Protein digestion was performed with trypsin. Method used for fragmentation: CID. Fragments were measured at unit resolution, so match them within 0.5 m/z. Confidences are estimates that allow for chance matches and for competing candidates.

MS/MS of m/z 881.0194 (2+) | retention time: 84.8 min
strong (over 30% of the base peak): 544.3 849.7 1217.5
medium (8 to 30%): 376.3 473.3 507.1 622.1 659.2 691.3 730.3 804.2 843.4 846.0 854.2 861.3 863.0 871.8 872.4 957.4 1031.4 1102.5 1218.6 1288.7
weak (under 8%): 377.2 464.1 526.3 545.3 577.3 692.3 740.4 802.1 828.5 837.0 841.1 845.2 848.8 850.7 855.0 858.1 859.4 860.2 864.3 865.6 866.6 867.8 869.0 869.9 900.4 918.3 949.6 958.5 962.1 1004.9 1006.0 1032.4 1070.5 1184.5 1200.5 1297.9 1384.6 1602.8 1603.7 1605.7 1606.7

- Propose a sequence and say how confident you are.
  [+229.1629]-FSLNLGGIADAPK[+229.1629]
ID confidence: 0.99

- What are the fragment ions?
  376.3  y1
473.3  y2
544.3  y3
659.2  y4
730.3  y5
843.4  y6
957.4  y8
1070.5  y9
1184.5  y10
1384.6  y12
464.1  b2
577.3  b3
691.3  b4
804.2  b5
861.3  b6
918.3  b7
1031.4  b8
1102.5  b9
1217.5  b10
1288.7  b11
526.3  y3-18
1200.5  b10-17
871.8  prec-18^2
545.3  y3+i
692.3  b4+i
958.5  y8+i
1032.4  b8+i
1218.6  b10+i

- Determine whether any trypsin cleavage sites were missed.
  It has none.

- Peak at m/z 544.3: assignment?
  The ion at m/z 544.3 is y3, corresponding to the last 3 residues (APK), charge 1+.